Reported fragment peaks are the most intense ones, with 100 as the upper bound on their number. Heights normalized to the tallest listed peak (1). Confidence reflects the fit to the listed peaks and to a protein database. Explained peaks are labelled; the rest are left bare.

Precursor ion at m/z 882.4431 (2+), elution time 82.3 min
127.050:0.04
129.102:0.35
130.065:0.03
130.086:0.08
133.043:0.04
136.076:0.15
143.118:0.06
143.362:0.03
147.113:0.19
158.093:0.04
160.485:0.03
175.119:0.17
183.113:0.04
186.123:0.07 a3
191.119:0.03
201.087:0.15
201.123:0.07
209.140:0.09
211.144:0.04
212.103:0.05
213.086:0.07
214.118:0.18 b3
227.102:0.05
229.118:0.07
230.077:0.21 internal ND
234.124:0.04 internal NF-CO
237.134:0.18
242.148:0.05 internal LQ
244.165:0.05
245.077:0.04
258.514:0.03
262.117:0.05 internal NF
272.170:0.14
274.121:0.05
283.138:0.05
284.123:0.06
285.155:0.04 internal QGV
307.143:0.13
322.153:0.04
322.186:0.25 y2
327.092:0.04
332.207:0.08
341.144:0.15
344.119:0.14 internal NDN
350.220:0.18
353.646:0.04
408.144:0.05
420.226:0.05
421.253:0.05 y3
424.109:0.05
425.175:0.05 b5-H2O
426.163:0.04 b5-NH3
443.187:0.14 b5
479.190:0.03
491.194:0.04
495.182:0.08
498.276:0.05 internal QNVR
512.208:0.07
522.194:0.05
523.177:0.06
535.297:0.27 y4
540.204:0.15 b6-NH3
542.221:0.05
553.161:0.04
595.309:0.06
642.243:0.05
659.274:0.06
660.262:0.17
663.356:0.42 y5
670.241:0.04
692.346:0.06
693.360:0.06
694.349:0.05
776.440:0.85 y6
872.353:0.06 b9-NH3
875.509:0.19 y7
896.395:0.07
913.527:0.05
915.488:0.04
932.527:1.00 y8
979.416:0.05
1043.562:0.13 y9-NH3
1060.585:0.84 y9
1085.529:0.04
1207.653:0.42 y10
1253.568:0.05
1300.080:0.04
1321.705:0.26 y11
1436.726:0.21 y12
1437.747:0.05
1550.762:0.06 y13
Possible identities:
1. GGVNDNFQGVLQNVRF (confidence 99%)
Modified residues: none; Calculated monoisotopic mass: 1762.8751 Da; Backbone bonds with an ion: 12 of 15; Protein: Thrombospondin-1 (THBS1, P07996); Residues: 202-217; Protein's organism: Homo sapiens; Observed mass: 1762.872 Da; Order taken from the database: G1-V3, R15-F16

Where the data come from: The sample was taken from Homo sapiens. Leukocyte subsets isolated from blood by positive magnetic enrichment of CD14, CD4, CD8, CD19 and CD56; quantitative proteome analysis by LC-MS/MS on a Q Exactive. Conditions of this sample: clinical group: rheumatoid arthritis; material: CD56+ NK cells; method: LC-MS/MS Q Exactive. Peptide fragmentation: HCD.